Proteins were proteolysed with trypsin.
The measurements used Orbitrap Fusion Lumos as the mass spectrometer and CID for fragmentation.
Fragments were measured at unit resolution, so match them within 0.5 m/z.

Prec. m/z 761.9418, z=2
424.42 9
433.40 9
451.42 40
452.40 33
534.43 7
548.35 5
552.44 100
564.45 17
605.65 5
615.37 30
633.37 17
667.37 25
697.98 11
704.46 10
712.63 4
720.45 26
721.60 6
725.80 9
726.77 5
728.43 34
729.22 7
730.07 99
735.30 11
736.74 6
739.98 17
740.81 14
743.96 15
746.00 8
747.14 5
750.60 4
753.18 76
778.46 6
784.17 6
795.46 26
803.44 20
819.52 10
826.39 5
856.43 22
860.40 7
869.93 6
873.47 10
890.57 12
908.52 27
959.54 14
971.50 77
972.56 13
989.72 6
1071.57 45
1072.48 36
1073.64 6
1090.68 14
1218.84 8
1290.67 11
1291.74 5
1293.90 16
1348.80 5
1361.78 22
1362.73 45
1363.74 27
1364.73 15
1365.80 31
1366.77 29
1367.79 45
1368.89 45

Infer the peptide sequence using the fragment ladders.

The neutral mass calculated from the precursor m/z 761.9418 and charge 2+ is 1521.869 Da.

The y ladder begins at 19.018 (water plus a proton) and is read from the C-terminus:
y1 451.42: +432.40 = K(+304.21)
y2 552.44: +101.02 = T
y3 667.37: +114.93 = D
y4 795.46: +128.09 = Q
y5 908.52: +113.06 = L/I
y6 1071.57: +163.05 = Y
Whole peptide (MH+) minus the last y ion: 451.31 = F with the terminal +304.21

We read the b series from the N-terminus, starting from a proton (1.007):
b2 615.37: +614.36 = a gap consistent with F + Y, or M(+15.99) + Y, after taking off the terminal +304.21
b3 728.43: +113.06 = L/I
b4 856.43: +128.00 = Q
b5 971.50: +115.07 = D
Final b -> MH+ less water: 533.37 = a gap consistent with K(+304.21) + T

Peptide match (+304.21)-FYLQDTK(+304.21); calc. mass 1521.869 Da. The ladders do not distinguish L from I.

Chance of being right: 99%
Identified fragments:
451.42 → y1 +K(+304.21)
552.44 → y2 +T
667.37 → y3 +D
795.46 → y4 +Q
908.52 → y5 +L
1071.57 → y6 +Y
615.37 → b2 +(+304.21)-FY
728.43 → b3 +L
856.43 → b4 +Q
971.50 → b5 +D
433.40 → y1-H2O
534.43 → y2-H2O
778.46 → y4-NH3
890.57 → y5-H2O
424.42 → a1
753.18 → parent-H2O++
972.56 → b5 iso1